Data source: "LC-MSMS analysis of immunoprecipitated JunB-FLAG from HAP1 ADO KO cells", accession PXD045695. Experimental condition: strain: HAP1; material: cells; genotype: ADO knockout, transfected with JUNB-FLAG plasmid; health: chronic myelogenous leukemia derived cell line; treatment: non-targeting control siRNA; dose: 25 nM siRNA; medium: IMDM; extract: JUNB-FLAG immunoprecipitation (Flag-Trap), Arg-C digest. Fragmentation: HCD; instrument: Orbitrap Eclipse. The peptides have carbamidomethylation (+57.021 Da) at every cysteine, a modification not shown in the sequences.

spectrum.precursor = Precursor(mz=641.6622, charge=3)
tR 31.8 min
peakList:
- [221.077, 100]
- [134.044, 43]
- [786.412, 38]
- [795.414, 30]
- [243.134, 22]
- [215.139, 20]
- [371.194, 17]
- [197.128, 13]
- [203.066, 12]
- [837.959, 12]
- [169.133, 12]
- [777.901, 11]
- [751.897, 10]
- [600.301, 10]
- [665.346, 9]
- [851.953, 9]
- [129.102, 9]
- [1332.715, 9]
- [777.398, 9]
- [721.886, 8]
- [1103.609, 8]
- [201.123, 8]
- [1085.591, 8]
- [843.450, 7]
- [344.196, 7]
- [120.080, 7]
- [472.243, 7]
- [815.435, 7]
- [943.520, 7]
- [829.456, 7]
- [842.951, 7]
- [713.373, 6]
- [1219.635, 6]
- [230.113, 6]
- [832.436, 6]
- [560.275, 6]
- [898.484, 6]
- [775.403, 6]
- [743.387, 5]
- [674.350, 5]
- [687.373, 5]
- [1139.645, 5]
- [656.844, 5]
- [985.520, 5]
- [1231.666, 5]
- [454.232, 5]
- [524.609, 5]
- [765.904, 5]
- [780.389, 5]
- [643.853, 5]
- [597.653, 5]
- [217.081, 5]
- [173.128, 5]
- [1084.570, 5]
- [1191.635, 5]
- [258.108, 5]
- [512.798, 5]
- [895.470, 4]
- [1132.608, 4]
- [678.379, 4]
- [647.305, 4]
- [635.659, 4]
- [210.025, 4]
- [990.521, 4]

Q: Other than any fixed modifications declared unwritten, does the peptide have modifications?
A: Modifications to report: none.

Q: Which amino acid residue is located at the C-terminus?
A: Aspartate, written D.

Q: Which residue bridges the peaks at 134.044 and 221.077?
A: The gap comes to 87.033. The residue that fits is serine (S), residue mass 87.032.

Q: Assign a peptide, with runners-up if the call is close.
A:
1. LEQTQKSKPVFSESLSD: firm

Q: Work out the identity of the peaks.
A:
| m/z | ion |
|---|---|
| 221.077 | y(2) |
| 134.044 | y(1) |
| 786.412 | b(14)-H2O++ |
| 795.414 | b(14)++ |
| 243.134 | b(2) |
| 215.139 | a(2) |
| 371.194 | b(3) |
| 197.128 | PV internal |
| 203.066 | y(2)-H2O |
| 169.133 | PV-CO internal |
| 751.897 | b(13)++ |
| 600.301 | b(5) |
| 851.953 | b(15)++ |
| 201.123 | SL internal |
| 843.450 | b(15)-NH3++ |
| 344.196 | PVF internal |
| 120.080 | imm(F) |
| 472.243 | b(4) |
| 815.435 | b(7) |
| 943.520 | b(8) |
| 842.951 | b(15)-H2O++ |
| 230.113 | QT internal |
| 560.275 | PVFSE internal |
| 743.387 | b(13)-NH3++ |
| 687.373 | b(12)++ |
| 1139.645 | b(10) |
| 454.232 | b(4)-H2O |
| 643.853 | b(11)++ |
| 217.081 | SE internal |
| 173.128 | SL-CO internal |
| 258.108 | EQ internal |
| 895.470 | b(16)++ |
| 678.379 | b(12)-H2O++ |
| 647.305 | PVFSES internal |
| 635.659 | prec-H2O+++ |

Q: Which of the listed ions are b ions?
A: b2, b3, b4, b5, b7, b8, b10, b11, b12, b13, b14, b15 and b16.

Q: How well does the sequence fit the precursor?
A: The error is +0.8 ppm relative to the theoretical m/z of 641.6617.

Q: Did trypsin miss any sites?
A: It contains 1, located after K6.